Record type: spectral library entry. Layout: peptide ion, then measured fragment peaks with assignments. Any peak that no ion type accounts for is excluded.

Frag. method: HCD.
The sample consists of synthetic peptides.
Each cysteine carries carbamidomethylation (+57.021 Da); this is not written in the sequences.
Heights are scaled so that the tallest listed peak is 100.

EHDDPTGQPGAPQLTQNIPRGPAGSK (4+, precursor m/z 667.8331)
```text
1) m/z 110.071 I 5 (immonium H)
2) m/z 129.102 I 10 (y1-H2O)
3) m/z 147.112 I 5 (y1)
4) m/z 155.081 I 10 (int(PG))
5) m/z 173.091 I 4 (y4-NH3++)
6) m/z 186.087 I 7 (int(GQ))
7) m/z 199.107 I 4 (int(PT))
8) m/z 226.119 I 28 (int(QP))
9) m/z 283.139 I 4 (int(GQP))
10) m/z 339.130 I 3 (b6-H2O++)
11) m/z 339.202 I 4 (int(PQL))
12) m/z 367.640 I 5 (b7-H2O++)
13) m/z 384.187 I 5 (int(PTGQ))
14) m/z 440.675 I 9 (b8++)
15) m/z 479.151 I 7 (b4-H2O)
16) m/z 497.163 I 8 (b4)
17) m/z 517.712 I 8 (b10++)
18) m/z 521.958 I 49 (y15+++)
19) m/z 553.231 I 5 (b11++)
20) m/z 596.995 I 63 (y18+++)
21) m/z 613.337 I 9 (y12++)
22) m/z 669.878 I 15 (y13++)
23) m/z 677.251 I 7 (b6-H2O)
24) m/z 695.262 I 13 (b6)
25) m/z 733.911 I 7 (y14++)
26) m/z 752.284 I 8 (b7)
27) m/z 769.434 I 13 (y8)
28) m/z 773.421 I 4 (y15-H2O++)
29) m/z 773.917 I 5 (y15-NH3++)
30) m/z 782.434 I 100 (y15++)
31) m/z 809.441 I 5 (y16-NH3++)
32) m/z 817.956 I 8 (y16++)
33) m/z 846.469 I 8 (y17++)
34) m/z 862.332 I 7 (b8-H2O)
35) m/z 880.343 I 43 (b8)
36) m/z 894.991 I 64 (y18++)
37) m/z 1034.418 I 4 (b10)
38) m/z 1105.453 I 11 (b11)
39) m/z 1225.664 I 4 (y12)
```
How sure: firm, 99%